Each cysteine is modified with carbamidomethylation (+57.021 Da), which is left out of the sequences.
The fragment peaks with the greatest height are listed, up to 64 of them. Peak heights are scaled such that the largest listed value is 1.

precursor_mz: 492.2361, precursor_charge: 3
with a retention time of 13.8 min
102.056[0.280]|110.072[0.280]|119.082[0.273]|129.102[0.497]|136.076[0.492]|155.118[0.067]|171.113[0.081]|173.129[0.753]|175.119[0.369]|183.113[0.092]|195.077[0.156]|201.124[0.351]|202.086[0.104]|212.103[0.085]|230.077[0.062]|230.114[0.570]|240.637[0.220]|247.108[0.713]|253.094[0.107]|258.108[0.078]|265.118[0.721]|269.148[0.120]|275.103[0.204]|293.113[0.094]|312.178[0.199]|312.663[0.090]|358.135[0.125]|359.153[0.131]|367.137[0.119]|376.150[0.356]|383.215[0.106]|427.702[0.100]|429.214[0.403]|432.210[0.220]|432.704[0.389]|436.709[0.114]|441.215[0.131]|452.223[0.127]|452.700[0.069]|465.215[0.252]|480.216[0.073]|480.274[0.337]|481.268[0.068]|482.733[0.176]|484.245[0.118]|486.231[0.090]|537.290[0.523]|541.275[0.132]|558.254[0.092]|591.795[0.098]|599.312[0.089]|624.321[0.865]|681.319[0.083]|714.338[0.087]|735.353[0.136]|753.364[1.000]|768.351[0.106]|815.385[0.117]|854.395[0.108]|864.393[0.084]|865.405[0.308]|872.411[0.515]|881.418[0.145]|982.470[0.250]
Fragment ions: 175.119 is y1 +R; 312.178 is y2 +H; 383.215 is y3 +A; 240.637 is y4++ +P; 537.290 is y5 +G; 269.148 is y5++; 624.321 is y6 +S; 312.663 is y6++; 753.364 is y7 +E; 881.418 is y8 +Q; 441.215 is y8++; 982.470 is y9 +T; 541.275 is y10++ +V; 591.795 is y11++ +T; 293.113 is b2 +EY; 735.353 is y7-H2O; 864.393 is y8-NH3; 432.210 is y8-H2O++; 432.704 is y8-NH3++; 482.733 is y9-H2O++; 275.103 is b2-H2O; 376.150 is b3-H2O; 102.056 is a1; 265.118 is a2; 486.231 is precursor-H2O+++; 173.129 is int. TV-CO; 183.113 is int. TV-H2O; 201.124 is int. TV; 212.103 is int. TQ-H2O; 230.114 is int. TQ; 258.108 is int. QE; 359.153 is int. TQE; 110.072 is immonium H; 136.076 is immonium Y
Hits: {"EYTVTQESGPAHR": "99%"}
Precursor mass error: +1.1 ppm
Explained intensity: 64%
Source protein: RISC-loading complex subunit TARBP2 (TARBP2, Q15633)
Position in protein: 177-189
Organism: Homo sapiens
Neutral mass: 1473.686 Da
Residues the ladder does not order: E1-Y2

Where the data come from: This sample is of Homo sapiens origin. Sample details: run type: fraction series; strain: Hep3B; material: cells; health: hepatocellular carcinoma; method: Q Exactive, data-dependent LC-MS/MS; fraction: fraction 17. Acquired with HCD fragmentation.